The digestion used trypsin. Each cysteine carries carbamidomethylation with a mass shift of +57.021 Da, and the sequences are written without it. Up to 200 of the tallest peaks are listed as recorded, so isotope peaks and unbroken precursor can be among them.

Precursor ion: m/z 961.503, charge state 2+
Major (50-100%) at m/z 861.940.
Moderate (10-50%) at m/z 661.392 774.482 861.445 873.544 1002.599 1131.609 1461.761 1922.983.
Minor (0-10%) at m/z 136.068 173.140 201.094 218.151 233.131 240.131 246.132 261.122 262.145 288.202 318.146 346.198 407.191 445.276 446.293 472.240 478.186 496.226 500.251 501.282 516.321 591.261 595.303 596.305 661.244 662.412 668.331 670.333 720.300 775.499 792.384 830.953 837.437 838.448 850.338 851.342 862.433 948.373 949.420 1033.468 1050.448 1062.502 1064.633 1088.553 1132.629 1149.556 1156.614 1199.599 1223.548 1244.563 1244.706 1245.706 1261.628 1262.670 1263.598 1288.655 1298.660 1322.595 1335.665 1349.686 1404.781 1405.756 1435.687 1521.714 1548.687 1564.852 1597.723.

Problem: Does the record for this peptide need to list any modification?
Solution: No reportable modification.

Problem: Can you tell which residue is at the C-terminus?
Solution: Arginine, symbol R.

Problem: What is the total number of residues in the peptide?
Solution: A total of 16 residues.

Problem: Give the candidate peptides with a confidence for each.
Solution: SIPYGCLEEVIPYLIR, high, 99%

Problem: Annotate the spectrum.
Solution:
| m/z | ion |
|---|---|
| 288.202 | y2 |
| 661.392 | y5 |
| 774.482 | y6 |
| 873.544 | y7 |
| 1002.599 | y8 |
| 1131.609 | y9 |
| 1244.706 | y10 |
| 1404.781 | y11 |
| 1461.761 | y12 |
| 861.445 | y14^2 |
| 1261.628 | b11 |
| 1521.714 | b13 |
| 500.251 | b5-H2O |
| 318.146 | internal PYG |
| 591.261 | internal PYGCL |
| 720.300 | internal PYGCLE |
| 1132.629 | y9 M+1 |
| 1245.706 | y10 M+1 |

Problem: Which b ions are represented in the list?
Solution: b11 and b13.

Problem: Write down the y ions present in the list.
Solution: y2, y5, y6, y7, y8, y9, y10, y11, y12 and y14.

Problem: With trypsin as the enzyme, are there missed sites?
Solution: It has none.